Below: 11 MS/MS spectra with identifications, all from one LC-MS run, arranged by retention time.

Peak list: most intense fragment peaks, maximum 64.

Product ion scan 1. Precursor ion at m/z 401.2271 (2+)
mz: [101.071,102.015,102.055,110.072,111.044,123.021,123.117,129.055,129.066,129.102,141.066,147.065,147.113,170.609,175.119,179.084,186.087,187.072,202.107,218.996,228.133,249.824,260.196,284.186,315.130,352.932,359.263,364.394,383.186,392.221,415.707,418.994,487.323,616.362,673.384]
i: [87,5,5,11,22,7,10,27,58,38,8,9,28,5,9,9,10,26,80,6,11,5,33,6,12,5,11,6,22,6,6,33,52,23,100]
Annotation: 147.113 [y1], 260.196 [y2], 359.263 [y3], 487.323 [y5], 616.362 [y6], 673.384 [y7], 129.066 [b2], 186.087 [b3], 315.130 [b4], 129.102 [y1-H2O], 101.071 [a2], 392.221 [parent-H2O++], 187.072 [internal-GE], 228.133 [internal-GAV], 102.055 [imm(E)]
Peptide candidates: {"GAGEGAVLK": 0.99}

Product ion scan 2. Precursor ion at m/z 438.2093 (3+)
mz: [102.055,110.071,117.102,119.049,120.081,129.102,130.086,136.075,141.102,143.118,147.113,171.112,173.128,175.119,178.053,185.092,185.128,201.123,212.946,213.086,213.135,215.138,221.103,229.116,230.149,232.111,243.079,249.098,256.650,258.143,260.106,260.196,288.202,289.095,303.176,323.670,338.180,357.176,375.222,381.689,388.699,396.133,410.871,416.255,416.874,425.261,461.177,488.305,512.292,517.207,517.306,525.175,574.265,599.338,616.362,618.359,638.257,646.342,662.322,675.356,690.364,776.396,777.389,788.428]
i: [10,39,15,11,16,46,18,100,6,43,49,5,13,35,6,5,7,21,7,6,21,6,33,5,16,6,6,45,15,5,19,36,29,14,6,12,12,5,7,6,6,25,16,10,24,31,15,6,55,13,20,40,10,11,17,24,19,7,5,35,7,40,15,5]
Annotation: 175.119 [y1], 288.202 [y2], 425.261 [y3], 213.135 [y3++], 512.292 [y4], 256.650 [y4++], 675.356 [y5], 338.180 [y5++], 249.098 [b2], 396.133 [b3], 525.175 [b4], 638.257 [b5], 461.177 [b4-CH4SO], 221.103 [a2], 416.874 [parent-CH4SO+++], 102.055 [imm(E)], 110.071 [imm(H)], 136.075 [imm(Y)]
Peptide candidates: {"[-17.0265]-QHM[+15.9949]ELYSHIR": 0.99}

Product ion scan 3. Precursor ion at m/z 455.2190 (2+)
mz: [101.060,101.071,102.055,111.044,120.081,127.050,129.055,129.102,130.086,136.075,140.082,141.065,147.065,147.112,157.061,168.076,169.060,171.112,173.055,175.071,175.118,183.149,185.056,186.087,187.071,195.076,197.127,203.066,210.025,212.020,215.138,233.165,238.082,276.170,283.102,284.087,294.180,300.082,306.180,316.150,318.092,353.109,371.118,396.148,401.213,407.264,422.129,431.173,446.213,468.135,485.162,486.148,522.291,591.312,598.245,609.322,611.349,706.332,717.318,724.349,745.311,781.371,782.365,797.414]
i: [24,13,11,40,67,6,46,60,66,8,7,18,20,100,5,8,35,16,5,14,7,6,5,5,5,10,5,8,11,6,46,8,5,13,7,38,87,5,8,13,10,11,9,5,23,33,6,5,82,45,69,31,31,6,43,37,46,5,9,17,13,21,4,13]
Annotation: 147.112 [y1], 294.180 [y2], 407.264 [y3], 522.291 [y4], 609.322 [y5], 724.349 [y6], 781.371 [y7], 186.087 [b2], 129.102 [y1-H2O], 130.086 [y1-NH3], 276.170 [y2-H2O], 591.312 [y5-H2O], 706.332 [y6-H2O], 168.076 [b2-H2O], 169.060 [b2-NH3], 283.102 [b3-H2O], 284.087 [b3-NH3], 371.118 [b4-NH3], 485.162 [b5-H2O], 486.148 [b5-NH3], 598.245 [b6-H2O], 745.311 [b7-H2O], 101.071 [a1], 446.213 [parent-H2O++], 173.055 [internal-GD], 175.071 [internal-DS-CO], 185.056 [internal-DS-H2O], 203.066 [internal-DS], 300.082 [internal-DSD-H2O], 316.150 [internal-SDL], 318.092 [internal-DSD], 431.173 [internal-DSDL], 120.081 [imm(F)]
Peptide candidates: {"QGDSDLFK": 0.99}

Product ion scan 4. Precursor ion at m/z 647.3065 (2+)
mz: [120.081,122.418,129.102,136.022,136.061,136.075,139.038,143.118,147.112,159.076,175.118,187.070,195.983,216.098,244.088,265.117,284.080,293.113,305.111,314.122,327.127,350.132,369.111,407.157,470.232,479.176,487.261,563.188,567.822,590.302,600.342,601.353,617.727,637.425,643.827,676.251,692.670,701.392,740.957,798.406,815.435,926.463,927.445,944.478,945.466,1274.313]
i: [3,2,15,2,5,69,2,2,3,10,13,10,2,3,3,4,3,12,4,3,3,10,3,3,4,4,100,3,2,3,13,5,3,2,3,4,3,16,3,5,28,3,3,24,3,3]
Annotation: 175.118 [y1], 487.261 [y4], 600.342 [y5], 701.392 [y6], 815.435 [y7], 944.478 [y8], 187.070 [b2], 350.132 [b3], 479.176 [b4], 470.232 [y4-NH3], 798.406 [y7-NH3], 926.463 [y8-H2O], 927.445 [y8-NH3], 676.251 [b6-H2O], 159.076 [a2], 216.098 [internal-NT], 265.117 [internal-YE-CO], 293.113 [internal-YE], 407.157 [internal-YEN], 136.075 [imm(Y)]
Peptide candidates: {"DAYENTIPSQR": 0.99}

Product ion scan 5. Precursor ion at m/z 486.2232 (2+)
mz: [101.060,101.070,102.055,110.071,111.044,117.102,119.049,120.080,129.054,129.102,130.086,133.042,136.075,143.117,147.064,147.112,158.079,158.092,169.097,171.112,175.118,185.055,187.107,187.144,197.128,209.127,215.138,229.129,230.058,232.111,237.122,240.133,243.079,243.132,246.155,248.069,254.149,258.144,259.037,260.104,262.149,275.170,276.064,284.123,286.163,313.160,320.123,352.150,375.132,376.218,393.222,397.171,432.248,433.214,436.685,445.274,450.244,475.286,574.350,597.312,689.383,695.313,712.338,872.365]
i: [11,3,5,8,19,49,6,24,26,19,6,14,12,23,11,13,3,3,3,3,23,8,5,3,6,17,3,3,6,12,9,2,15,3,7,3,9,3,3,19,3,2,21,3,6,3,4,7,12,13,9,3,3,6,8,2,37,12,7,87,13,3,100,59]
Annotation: 175.118 [y1], 246.155 [y2], 393.222 [y3], 450.244 [y4], 597.312 [y5], 712.338 [y6], 872.365 [y7], 436.685 [y7++], 260.104 [b2], 375.132 [b3], 158.092 [y1-NH3], 229.129 [y2-NH3], 433.214 [y4-NH3], 695.313 [y6-NH3], 232.111 [a2], 248.069 [internal-C[+57.0215]D-CO], 276.064 [internal-C[+57.0215]D], 320.123 [internal-DFG], 120.080 [imm(F)], 133.042 [imm(C(cam))]
Peptide candidates: {"VC[+57.0215]DFGFAR": 0.99}

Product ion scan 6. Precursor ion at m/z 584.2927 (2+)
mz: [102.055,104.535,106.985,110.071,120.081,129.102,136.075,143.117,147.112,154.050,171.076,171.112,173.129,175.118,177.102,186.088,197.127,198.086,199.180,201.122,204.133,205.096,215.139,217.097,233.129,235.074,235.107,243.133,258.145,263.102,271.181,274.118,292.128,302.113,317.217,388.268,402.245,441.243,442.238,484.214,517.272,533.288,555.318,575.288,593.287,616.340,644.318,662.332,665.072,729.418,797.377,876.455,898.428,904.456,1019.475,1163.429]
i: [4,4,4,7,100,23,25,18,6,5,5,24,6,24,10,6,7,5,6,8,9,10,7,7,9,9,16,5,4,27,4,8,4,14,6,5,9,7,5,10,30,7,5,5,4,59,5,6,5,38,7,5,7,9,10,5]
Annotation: 175.118 [y1], 402.245 [y3], 517.272 [y4], 616.340 [y5], 729.418 [y6], 876.455 [y7], 205.096 [b2], 292.128 [b3], 274.118 [b3-H2O], 177.102 [a2], 575.288 [parent-H2O++], 235.074 [internal-SM[+15.9949]], 120.081 [imm(F)]
Peptide candidates: {"FGSM[+15.9949]IVDNLR": 0.99}

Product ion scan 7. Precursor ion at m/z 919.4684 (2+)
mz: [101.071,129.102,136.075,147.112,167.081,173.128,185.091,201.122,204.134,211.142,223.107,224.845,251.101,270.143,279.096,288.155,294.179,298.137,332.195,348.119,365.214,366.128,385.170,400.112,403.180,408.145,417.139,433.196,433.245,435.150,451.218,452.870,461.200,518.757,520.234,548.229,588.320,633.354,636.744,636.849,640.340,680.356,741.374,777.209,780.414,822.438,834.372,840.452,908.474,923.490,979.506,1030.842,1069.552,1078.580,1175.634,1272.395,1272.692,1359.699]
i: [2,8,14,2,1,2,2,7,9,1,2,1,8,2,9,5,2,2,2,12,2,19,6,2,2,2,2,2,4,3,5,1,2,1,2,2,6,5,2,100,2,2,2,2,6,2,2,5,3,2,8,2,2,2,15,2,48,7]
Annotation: 147.112 [y1], 204.134 [y2], 332.195 [y3], 433.245 [y4], 633.354 [y6], 780.414 [y7], 908.474 [y8], 979.506 [y9], 1078.580 [y10], 1175.634 [y11], 588.320 [y11++], 1272.692 [y12], 636.849 [y12++], 680.356 [y13++], 279.096 [b2], 366.128 [b3], 129.102 [y1-H2O], 348.119 [b3-H2O], 461.200 [b4-H2O], 548.229 [b5-H2O], 251.101 [a2], 167.081 [internal-SP-H2O], 173.128 [internal-SL-CO], 185.091 [internal-SP], 201.122 [internal-SL], 270.143 [internal-SLS-H2O], 288.155 [internal-SLS], 294.179 [internal-PPV], 365.214 [internal-PPVA], 403.180 [internal-DSLS], 640.340 [internal-PPVAQF], 101.071 [imm(Q)], 136.075 [imm(Y)]
Peptide candidates: {"YDSLSPPVAQFTVTQGK": 0.99}

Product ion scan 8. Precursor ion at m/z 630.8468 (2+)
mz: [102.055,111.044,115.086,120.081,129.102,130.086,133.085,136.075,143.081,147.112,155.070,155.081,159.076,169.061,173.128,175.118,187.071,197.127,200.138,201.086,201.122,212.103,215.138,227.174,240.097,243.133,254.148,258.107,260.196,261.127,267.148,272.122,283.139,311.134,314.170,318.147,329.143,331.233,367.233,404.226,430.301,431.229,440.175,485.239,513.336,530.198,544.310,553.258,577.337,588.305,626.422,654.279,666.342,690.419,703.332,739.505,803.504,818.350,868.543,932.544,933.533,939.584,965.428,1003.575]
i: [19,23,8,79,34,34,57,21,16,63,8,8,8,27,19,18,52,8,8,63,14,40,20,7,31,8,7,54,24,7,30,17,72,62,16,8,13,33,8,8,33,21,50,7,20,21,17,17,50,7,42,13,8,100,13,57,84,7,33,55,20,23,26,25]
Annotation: 147.112 [y1], 260.196 [y2], 331.233 [y3], 430.301 [y4], 577.337 [y5], 690.419 [y6], 803.504 [y7], 932.544 [y8], 1003.575 [y9], 187.071 [b2], 258.107 [b3], 329.143 [b4], 129.102 [y1-H2O], 130.086 [y1-NH3], 513.336 [y5-CH4SO], 626.422 [y6-CH4SO], 739.505 [y7-CH4SO], 868.543 [y8-CH4SO], 939.584 [y9-CH4SO], 169.061 [b2-H2O], 240.097 [b3-H2O], 311.134 [b4-H2O], 440.175 [b5-H2O], 553.258 [b6-H2O], 666.342 [b7-H2O], 102.055 [a1], 159.076 [a2], 115.086 [internal-AA-CO], 143.081 [internal-AA], 201.086 [internal-AE], 215.138 [internal-EL-CO], 227.174 [internal-LL], 243.133 [internal-EL], 261.127 [internal-LM[+15.9949]], 272.122 [internal-AAE], 314.170 [internal-AEL], 318.147 [internal-M[+15.9949]VA], 431.229 [internal-LM[+15.9949]VA]
Peptide candidates: {"EGAAELLM[+15.9949]VAIK": 0.99}

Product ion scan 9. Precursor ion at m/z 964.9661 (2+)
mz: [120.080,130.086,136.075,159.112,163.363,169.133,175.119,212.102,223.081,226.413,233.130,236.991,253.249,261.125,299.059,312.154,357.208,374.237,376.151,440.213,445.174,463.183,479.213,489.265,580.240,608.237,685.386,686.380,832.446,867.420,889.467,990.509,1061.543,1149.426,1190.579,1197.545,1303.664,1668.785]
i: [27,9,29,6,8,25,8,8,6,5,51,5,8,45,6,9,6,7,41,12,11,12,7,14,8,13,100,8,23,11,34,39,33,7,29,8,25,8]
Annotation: 374.237 [y3], 489.265 [y4], 685.386 [y6], 832.446 [y7], 889.467 [y8], 990.509 [y9], 1061.543 [y10], 1190.579 [y11], 1303.664 [y12], 1668.785 [y15], 261.125 [b2], 376.151 [b3], 463.183 [b4], 130.086 [y1-NH3], 357.208 [y3-NH3], 312.154 [b3-CH4SO], 445.174 [b4-H2O], 608.237 [b5-H2O], 233.130 [a2], 440.213 [internal-PVDQ], 120.080 [imm(F)], 136.075 [imm(Y)]
Peptide candidates: {"M[+15.9949]IDSYLEATGFPVDQVK": 0.99}

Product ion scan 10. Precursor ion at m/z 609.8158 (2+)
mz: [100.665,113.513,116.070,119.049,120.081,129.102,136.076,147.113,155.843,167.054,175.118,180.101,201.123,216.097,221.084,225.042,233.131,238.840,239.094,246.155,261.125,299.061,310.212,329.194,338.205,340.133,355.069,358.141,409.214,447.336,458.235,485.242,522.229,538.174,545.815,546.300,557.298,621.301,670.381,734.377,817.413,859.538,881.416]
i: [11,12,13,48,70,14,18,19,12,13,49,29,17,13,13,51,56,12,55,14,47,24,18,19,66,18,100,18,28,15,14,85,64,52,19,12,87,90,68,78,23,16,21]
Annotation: 175.118 [y1], 246.155 [y2], 522.229 [y4], 621.301 [y5], 734.377 [y6], 881.416 [y7], 338.205 [b3], 485.242 [b4], 329.194 [y3-CH4SO], 458.235 [y4-CH4SO], 557.298 [y5-CH4SO], 670.381 [y6-CH4SO], 817.413 [y7-CH4SO], 310.212 [a3]
Peptide candidates: {"[-17.0265]-QIIM[+15.9949]IVEM[+15.9949]AR": 0.99}

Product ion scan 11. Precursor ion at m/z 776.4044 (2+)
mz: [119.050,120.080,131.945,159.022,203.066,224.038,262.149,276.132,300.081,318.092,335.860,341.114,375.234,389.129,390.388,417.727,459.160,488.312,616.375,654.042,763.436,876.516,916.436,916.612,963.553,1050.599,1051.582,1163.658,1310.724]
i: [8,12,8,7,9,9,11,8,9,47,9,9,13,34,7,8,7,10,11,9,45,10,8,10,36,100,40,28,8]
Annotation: 262.149 [y2], 375.234 [y3], 488.312 [y4], 616.375 [y5], 763.436 [y6], 876.516 [y7], 963.553 [y8], 1050.599 [y9], 1163.658 [y10], 203.066 [b2], 318.092 [b3], 389.129 [b4], 300.081 [b3-H2O], 276.132 [internal-FQ], 120.080 [imm(F)]
Peptide candidates: {"DSDALSSIFQLISR": 0.99}

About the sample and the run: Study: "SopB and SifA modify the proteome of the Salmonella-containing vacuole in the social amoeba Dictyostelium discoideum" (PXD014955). Organisms in this study: Dictyostelium discoideum and Salmonella enterica subsp. enterica serovar Typhimurium str. 14028S. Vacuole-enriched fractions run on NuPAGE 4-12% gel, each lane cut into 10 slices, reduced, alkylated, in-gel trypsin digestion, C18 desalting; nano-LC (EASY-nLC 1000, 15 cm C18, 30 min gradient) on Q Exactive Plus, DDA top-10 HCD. Sample conditions: fraction: gel slice 2. Peptides were generated by digestion with trypsin. The fragments were produced by HCD.